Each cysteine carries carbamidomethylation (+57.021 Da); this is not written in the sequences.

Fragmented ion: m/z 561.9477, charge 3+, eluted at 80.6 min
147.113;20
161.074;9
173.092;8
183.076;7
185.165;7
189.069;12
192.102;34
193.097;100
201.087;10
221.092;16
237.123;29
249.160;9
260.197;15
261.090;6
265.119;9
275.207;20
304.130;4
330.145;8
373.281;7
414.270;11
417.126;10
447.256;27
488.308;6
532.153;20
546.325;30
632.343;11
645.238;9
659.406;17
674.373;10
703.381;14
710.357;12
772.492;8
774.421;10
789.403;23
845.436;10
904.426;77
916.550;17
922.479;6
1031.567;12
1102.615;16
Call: YTGMEADGSLLVGDKK (99%)
Elemental formula: C72H118N18O26S
Monoisotopic mass: 1682.8185 Da
Precursor error: +1.6 ppm
Cleavages seen: 10 of 15
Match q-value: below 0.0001
Protein: Biotin--synthetase (birA, Q6MJL2)
Organism: Bdellovibrio bacteriovorus
Explained peaks: y5 = 546.325, a2 = 237.123, y4 = 447.256, y2 = 275.207, y1 = 147.113, y6 = 659.406, y9 = 916.550, y11 = 1102.615, y10 = 1031.567, y14(2+) = 710.357, b2 = 265.119, y7 = 772.492, b3-H2O = 304.130

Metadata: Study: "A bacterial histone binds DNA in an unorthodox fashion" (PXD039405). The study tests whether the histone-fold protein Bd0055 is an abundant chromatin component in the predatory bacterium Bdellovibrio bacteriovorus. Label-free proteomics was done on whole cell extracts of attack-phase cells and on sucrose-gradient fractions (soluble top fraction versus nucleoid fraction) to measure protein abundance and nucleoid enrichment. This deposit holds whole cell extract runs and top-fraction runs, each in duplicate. The sample: organism: Bdellovibrio bacteriovorus; material: cells; extract: whole cell extract; method: Q Exactive, HCD, 120 min gradient. Peptides were generated by digestion with trypsin. Frag. method: HCD.